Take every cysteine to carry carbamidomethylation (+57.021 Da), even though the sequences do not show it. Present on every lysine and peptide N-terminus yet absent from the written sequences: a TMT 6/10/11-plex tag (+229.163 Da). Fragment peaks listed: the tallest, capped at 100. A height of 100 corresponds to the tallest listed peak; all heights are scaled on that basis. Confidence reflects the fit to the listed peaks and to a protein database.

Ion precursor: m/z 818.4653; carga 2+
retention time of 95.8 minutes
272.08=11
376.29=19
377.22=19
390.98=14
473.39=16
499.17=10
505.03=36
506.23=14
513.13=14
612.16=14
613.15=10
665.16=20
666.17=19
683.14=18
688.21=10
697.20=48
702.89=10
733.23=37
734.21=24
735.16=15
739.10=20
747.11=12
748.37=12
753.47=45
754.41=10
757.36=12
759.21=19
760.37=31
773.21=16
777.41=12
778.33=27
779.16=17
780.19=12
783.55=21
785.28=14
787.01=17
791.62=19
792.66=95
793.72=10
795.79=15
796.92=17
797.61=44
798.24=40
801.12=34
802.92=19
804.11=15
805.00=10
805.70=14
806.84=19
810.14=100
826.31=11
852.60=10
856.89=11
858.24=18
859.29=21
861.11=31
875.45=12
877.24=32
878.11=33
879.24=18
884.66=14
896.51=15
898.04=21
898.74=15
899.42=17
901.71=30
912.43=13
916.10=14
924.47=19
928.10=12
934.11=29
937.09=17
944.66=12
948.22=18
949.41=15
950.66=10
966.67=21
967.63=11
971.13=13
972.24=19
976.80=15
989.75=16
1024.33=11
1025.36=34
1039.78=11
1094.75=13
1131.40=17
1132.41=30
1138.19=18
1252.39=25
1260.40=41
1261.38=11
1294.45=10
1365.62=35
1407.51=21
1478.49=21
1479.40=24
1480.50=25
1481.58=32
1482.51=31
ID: FQCIVFLNIPR (very likely)
Chemical formula: C74[13C]4H123N18[15N]O17S; Explained intensity: 17%; Backbone bonds with an ion: 7 of 10; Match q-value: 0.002; Organism: Mus musculus; Order not shown by the fragments: F1-Q2, N8-I9, P10-R11
Matched peaks:
  272.08 y2
  499.17 y4
  612.16 y5
  759.21 y6
  858.24 y7
  1131.40 y9
  505.03 b2
  665.16 b3
  778.33 b4
  877.24 b5
  1024.33 b6
  859.29 b5-H2O
  810.14 parent-NH3²⁺
  506.23 b2 isotope
  779.16 b4 isotope

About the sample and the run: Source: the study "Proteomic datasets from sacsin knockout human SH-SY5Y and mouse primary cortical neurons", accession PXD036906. organism=Mus musculus. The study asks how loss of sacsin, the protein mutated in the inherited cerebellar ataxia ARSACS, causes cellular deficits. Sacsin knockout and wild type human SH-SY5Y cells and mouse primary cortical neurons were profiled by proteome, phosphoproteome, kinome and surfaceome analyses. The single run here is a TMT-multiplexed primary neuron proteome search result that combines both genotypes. Digestion enzyme: trypsin. The experiment used CID for fragmentation. The fragment scans are low resolution (about ±0.5 m/z).